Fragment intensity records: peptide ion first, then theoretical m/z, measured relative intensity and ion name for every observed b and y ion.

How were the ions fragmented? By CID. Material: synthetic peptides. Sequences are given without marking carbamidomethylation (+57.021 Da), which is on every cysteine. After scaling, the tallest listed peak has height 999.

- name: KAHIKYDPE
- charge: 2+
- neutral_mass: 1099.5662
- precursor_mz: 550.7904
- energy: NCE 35
      mass  Intensity annotation
   200.139         30       b(2)
   225.645         30     b(4)++
   245.113        519       y(2)
   289.692         20     b(5)++
   337.198         50       b(3)
   360.140        170       y(3)
   371.224        110     b(6)++
   382.695         20     y(6)++
   428.737        220     b(7)++
   450.282        150       b(4)
   451.224        270     y(7)++
   477.264        170     b(8)++
   486.743        250     y(8)++
   523.203        240       y(4)
   578.377         50       b(5)
   651.298         80       y(5)
   741.441         90       b(6)
   764.383         90       y(6)
   856.468        999       b(7)
   901.441        100       y(7)
   953.520         20       b(8)
   972.479         80       y(8)

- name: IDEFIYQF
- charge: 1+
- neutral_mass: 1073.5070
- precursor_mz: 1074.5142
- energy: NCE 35
      mass  Intensity annotation
   358.161         40       b(3)
   457.208         60       y(3)
   505.229        150       b(4)
   618.313        230       b(5)
   717.361         40       y(5)
   781.377        420       b(6)
   846.403         40       y(6)
   909.435        999       b(7)

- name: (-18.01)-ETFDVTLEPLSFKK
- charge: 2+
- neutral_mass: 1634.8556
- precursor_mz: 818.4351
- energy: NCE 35
      mass  Intensity annotation
   275.208         20       y(2)
   360.155         50       b(3)
   422.276         30       y(3)
   475.182        589       b(4)
   481.289         20     y(8)++
   509.308         80       y(4)
   531.813         40     y(9)++
   574.251        230       b(5)
   581.348        360    y(10)++
   622.392         20       y(5)
   638.861        120    y(11)++
   675.298        300       b(6)
   712.395         50    y(12)++
   719.445        969       y(6)
   788.383         50       b(7)
   848.488        400       y(7)
   917.425         70       b(8)
   961.572        460       y(8)
  1062.619        999       y(9)
  1161.688         70      y(10)
  1276.715         20      y(11)